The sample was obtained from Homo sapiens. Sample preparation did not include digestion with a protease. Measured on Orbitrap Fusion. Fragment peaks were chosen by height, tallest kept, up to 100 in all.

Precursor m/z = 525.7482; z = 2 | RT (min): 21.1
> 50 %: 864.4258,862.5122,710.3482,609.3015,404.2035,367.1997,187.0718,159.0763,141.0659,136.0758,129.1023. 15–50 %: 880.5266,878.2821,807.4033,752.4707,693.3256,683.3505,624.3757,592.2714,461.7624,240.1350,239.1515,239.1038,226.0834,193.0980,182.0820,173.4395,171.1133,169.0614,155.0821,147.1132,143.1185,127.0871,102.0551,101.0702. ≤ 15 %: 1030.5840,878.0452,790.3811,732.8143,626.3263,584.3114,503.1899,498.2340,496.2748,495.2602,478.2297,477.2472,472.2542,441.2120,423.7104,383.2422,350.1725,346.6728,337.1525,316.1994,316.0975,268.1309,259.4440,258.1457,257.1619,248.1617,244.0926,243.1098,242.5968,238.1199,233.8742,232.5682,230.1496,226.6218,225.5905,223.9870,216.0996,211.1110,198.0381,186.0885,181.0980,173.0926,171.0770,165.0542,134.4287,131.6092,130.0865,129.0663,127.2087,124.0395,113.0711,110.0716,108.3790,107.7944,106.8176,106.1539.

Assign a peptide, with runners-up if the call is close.
- GEGPTNQKGY	near certain, 99%

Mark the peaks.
[(101.0702, "imm. Q"), (102.0551, "imm. E"), (127.0871, "GP-CO internal"), (136.0758, "imm. Y"), (155.0821, "GP internal"), (159.0763, "a2+"), (169.0614, "b2-H2O+"), (182.0820, "y1+"), (187.0718, "b2+"), (216.0996, "a3+"), (226.0834, "b3-H2O+"), (239.1038, "y2+"), (243.1098, "NQ internal"), (244.0926, "b3+"), (257.1619, "QK internal"), (346.6728, "y6-H2O++"), (350.1725, "y3-NH3+"), (367.1997, "y3+"), (404.2035, "y7++"), (423.7104, "y8-H2O++"), (441.2120, "PTNQ internal"), (472.2542, "TNQK internal"), (477.2472, "y4-H2O+"), (478.2297, "y4-NH3+"), (495.2602, "y4+"), (592.2714, "y5-NH3+"), (609.3015, "y5+"), (626.3263, "PTNQKG internal"), (693.3256, "y6-NH3+"), (710.3482, "y6+"), (790.3811, "y7-NH3+"), (807.4033, "y7+"), (864.4258, "y8+")]
Likely co-fragmented peptide: AVQKKTFTK (2+), giving y1+ 147.1132, b2+ 171.1133, y2+ 248.1617, y4+ 496.2748, y5+ 624.3757, y6+ 752.4707, y7+ 880.5266